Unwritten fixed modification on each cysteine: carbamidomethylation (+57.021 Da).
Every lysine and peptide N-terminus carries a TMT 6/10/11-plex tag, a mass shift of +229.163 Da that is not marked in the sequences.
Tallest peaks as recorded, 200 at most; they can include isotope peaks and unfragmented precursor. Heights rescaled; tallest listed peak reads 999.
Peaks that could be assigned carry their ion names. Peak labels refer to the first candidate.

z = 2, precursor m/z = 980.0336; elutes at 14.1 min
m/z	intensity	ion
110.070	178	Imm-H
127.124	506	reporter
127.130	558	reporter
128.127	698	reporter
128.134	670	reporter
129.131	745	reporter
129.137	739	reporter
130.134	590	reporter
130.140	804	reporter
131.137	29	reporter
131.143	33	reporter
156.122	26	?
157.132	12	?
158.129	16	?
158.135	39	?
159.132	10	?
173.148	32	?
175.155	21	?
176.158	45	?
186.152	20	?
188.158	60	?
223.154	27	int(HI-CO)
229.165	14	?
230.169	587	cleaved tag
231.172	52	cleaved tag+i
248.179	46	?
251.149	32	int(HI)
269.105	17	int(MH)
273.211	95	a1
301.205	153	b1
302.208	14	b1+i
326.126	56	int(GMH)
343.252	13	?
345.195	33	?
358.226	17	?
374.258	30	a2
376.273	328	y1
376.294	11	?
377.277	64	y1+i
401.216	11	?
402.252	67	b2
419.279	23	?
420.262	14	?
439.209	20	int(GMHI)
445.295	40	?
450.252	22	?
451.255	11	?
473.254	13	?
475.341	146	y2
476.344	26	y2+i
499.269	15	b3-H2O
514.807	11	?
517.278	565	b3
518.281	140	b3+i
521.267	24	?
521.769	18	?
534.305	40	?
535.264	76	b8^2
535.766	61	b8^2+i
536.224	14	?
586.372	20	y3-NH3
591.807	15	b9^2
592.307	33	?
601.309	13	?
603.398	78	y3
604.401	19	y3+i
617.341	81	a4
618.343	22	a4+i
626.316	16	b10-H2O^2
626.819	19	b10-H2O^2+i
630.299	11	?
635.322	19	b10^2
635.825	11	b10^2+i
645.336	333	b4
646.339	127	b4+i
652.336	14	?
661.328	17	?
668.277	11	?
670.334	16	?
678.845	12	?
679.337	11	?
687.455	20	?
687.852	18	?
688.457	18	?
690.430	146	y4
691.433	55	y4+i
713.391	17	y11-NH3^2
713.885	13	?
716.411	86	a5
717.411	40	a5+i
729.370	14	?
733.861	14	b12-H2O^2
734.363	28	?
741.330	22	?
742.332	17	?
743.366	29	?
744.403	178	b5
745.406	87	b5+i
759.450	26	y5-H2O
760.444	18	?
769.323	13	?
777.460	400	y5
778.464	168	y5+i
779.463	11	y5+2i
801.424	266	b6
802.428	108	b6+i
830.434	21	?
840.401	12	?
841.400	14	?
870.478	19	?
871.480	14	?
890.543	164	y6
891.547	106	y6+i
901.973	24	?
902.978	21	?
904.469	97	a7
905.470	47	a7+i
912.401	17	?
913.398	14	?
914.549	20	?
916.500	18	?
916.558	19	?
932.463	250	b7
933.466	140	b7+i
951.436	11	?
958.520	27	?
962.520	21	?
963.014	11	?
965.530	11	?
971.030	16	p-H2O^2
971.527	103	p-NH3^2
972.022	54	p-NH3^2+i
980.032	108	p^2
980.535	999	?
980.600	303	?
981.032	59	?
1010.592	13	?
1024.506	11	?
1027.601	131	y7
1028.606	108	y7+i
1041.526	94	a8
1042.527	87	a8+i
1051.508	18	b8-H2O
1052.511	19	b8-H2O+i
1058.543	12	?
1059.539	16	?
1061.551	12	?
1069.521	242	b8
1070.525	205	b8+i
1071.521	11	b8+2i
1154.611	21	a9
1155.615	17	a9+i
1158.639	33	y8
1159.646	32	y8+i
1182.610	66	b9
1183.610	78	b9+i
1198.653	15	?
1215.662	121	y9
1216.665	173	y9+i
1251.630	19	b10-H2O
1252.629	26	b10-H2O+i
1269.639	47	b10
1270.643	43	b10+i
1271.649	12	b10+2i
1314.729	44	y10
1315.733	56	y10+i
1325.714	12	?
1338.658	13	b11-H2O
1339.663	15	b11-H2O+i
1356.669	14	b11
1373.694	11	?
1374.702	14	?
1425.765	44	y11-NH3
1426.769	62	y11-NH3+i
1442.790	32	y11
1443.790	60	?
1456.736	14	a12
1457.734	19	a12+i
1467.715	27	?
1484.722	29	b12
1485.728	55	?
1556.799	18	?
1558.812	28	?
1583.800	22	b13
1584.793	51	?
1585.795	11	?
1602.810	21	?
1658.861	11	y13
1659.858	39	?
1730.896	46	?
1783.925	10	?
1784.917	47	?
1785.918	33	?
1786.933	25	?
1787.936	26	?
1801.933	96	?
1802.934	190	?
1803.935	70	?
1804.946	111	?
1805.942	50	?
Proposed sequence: ATDQVGMHISSQVK (99%)
Mods: only the fixed ones; Formula: C78[13C]8H145N21[15N]2O26S; Monoisotopic mass: 1958.0661 Da; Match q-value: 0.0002

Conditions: Digested with trypsin. Fragmentation technique: HCD.